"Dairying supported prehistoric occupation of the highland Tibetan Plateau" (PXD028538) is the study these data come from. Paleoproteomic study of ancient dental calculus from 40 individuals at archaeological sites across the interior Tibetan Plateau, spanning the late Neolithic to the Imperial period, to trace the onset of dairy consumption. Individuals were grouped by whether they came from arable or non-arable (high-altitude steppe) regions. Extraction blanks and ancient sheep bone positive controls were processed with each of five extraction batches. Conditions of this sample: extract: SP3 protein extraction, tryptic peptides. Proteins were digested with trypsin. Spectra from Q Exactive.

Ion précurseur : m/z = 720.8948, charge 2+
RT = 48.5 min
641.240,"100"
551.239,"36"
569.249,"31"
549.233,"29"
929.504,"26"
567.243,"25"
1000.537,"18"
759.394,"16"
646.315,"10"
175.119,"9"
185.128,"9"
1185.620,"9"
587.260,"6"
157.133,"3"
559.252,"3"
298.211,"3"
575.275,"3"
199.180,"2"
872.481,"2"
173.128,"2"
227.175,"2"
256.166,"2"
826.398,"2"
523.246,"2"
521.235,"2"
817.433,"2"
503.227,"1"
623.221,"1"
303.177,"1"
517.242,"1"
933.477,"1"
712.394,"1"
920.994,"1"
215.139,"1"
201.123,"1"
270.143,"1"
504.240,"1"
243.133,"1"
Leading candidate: VGVGQAGIIAAAEQ(+0.98)R
Certainty: toss-up
Other candidates: VGVGQAGILAAAEQ(+0.98)R [toss-up]
Mass alone cannot separate the I and L versions.
Ion assignments under the best match: 175.119 (y1) | 256.166 (b3) | 298.211 (internal-IIA) | 504.240 (y4) | 575.275 (y5) | 646.315 (y6) | 759.394 (y7) | 872.481 (y8) | 929.504 (y9) | 1000.537 (y10) | 1185.620 (y12)